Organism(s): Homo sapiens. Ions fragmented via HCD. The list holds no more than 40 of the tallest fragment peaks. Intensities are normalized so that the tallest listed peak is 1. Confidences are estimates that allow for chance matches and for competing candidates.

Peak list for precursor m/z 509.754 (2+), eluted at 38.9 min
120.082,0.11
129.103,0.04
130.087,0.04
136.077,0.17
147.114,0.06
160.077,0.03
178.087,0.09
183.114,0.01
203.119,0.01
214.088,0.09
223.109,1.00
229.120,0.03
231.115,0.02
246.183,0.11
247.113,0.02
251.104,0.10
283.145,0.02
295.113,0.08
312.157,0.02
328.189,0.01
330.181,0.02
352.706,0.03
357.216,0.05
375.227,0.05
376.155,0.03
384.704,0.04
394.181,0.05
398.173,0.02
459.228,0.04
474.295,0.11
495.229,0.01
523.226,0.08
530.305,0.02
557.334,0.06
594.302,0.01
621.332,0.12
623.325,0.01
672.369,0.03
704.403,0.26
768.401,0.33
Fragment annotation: 147.114 -> y1 +K | 246.183 -> y2 +V | 375.227 -> y3 +E | 474.295 -> y4 +V | 621.332 -> y5 +M[Oxidation] | 768.401 -> y6 +F | 384.704 -> y6(2+) | 251.104 -> b2 +SY | 398.173 -> b3 +F | 129.103 -> y1-H2O | 130.087 -> y1-NH3 | 357.216 -> y3-H2O | 557.334 -> y5-CH4SO | 704.403 -> y6-CH4SO | 352.706 -> y6-CH4SO(2+) | 223.109 -> a2 | 229.120 -> VE internal | 247.113 -> M[Oxidation]V internal | 295.113 -> FM[Oxidation] internal | 328.189 -> VEV internal | 376.155 -> M[Oxidation]VE internal | 394.181 -> FM[Oxidation]V internal | 523.226 -> FM[Oxidation]VE internal | 120.082 -> imm. F | 136.077 -> imm. Y
Best hit: SYFM[Oxidation]VEVK
Confidence in the match: firm
Chemical formula: C47H71N9O14S; Calculated mass: 1017.4841 Da; Matched intensity: 87%; Protein: Beta-Ala-His dipeptidase (CNDP1, Q96KN2); Position in protein: 247-254; Taxon: Homo sapiens; Stretches of unproven order: S1-Y2